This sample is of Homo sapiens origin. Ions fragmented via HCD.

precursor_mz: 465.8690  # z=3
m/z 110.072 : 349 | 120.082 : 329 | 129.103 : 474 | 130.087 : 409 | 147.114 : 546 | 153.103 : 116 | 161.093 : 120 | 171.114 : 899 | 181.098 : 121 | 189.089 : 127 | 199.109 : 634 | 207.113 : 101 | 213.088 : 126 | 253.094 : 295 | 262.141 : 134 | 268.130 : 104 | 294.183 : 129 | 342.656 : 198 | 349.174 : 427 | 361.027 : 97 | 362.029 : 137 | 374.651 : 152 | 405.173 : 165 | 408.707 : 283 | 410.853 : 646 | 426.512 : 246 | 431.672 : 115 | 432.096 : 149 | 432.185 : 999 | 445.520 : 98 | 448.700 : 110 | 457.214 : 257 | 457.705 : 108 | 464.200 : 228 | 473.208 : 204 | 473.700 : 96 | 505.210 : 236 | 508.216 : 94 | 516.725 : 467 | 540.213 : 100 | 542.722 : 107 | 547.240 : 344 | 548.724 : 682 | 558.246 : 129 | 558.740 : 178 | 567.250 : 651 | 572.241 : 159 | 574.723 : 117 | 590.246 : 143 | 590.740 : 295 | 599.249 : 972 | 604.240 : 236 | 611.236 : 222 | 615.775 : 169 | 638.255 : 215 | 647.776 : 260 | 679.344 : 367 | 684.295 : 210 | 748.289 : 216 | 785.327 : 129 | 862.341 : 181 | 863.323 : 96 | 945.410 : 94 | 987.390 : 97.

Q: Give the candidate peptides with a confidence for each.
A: TPTSFNHM[+15.9949]DSDK (confidence 99%)

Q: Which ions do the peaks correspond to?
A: 110.072: Imm-H | 120.082: Imm-F | 129.103: y1-H2O | 130.087: y1-NH3 | 147.114: y1 | 161.093: int TS-CO | 171.114: a2 | 181.098: b2-H2O | 189.089: int TS | 199.109: b2 | 262.141: y2 | 349.174: y3 | 374.651: y6 2+ | 431.672: y7 2+ | 432.185: y11 3+ | 464.200: y4 | 473.208: y8-CH4SO 2+ | 505.210: y8 2+ | 516.725: y9-CH4SO 2+ | 540.213: y9-NH3 2+ | 547.240: y5-CH4SO | 548.724: y9 2+ | 567.250: y10-CH4SO 2+ | 590.246: y10-H2O 2+ | 590.740: y10-NH3 2+ | 599.249: y10 2+ | 611.236: y5 | 615.775: y11-CH4SO 2+ | 647.776: y11 2+ | 684.295: y6-CH4SO | 862.341: y7 | 945.410: y8-CH4SO